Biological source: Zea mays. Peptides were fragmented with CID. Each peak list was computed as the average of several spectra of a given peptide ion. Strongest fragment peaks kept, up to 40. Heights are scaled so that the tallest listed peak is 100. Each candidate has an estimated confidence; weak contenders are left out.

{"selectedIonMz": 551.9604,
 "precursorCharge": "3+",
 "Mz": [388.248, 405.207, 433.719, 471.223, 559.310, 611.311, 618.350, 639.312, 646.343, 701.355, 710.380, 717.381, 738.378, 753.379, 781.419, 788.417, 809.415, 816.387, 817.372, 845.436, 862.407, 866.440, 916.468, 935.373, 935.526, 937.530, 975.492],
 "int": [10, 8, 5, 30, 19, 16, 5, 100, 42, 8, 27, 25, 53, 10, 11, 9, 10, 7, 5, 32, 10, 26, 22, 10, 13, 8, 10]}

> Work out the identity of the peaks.
- y4, 388.248
- y6, 559.310
- y7, 646.343
- y8, 717.381
- y9, 788.417
- y10, 845.436
- y11, 916.468
- b4, 471.223
- b6, 639.312
- b7, 738.378
- b8, 809.415
- b8(2+), 405.207
- b9, 866.440
- b9(2+), 433.719
- a6, 611.311
- a7, 710.380
- a8, 781.419

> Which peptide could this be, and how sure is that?
RDQAPAVAGAASGNAVAK
Posterior probability: 0.99
Alternatives: none